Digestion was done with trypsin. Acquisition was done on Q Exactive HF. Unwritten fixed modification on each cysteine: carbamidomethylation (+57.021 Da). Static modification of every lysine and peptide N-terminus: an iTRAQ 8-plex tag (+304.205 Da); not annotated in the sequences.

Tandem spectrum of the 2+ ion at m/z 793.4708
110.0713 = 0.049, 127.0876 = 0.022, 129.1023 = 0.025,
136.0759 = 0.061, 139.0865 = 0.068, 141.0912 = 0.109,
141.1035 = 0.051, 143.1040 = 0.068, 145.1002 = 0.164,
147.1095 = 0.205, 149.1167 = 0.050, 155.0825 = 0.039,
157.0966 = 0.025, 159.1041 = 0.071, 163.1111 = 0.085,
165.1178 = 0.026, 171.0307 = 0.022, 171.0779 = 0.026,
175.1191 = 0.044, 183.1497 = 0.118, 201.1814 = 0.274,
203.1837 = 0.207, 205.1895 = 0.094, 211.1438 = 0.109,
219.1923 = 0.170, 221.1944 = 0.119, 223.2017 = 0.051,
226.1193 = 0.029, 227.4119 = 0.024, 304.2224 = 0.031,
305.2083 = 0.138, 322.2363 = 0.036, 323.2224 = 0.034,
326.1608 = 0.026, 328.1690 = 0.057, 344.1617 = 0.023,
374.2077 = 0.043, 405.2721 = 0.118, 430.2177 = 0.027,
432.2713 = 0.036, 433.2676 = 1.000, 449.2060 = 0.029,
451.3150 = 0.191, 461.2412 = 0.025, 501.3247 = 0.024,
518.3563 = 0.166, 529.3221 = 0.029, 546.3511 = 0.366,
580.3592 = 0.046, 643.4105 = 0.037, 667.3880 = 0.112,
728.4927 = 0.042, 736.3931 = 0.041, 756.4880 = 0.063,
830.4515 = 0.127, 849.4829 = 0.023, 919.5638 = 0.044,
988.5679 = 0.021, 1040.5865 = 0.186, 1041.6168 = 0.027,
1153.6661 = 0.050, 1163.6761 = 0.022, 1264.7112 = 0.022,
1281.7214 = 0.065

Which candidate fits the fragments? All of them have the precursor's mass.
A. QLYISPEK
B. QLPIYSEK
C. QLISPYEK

B - QLPIYSEK. How many b and y ions does each candidate match? 6 for A, 10 for B and 6 for C.

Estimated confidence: confident
Assignments: 136.0759 is Imm-Y; 183.1497 is internal-LP-CO; 211.1438 is internal-LP; 305.2083 is cleaved tag; 374.2077 is internal-PIY; 405.2721 is a1; 433.2676 is b1; 451.3150 is y1; 518.3563 is a2; 529.3221 is b2-NH3; 546.3511 is b2; 580.3592 is y2; 643.4105 is b3; 667.3880 is y3; 728.4927 is a4; 756.4880 is b4; 830.4515 is y4; 988.5679 is b6-H2O; 1040.5865 is y6; 1153.6661 is y7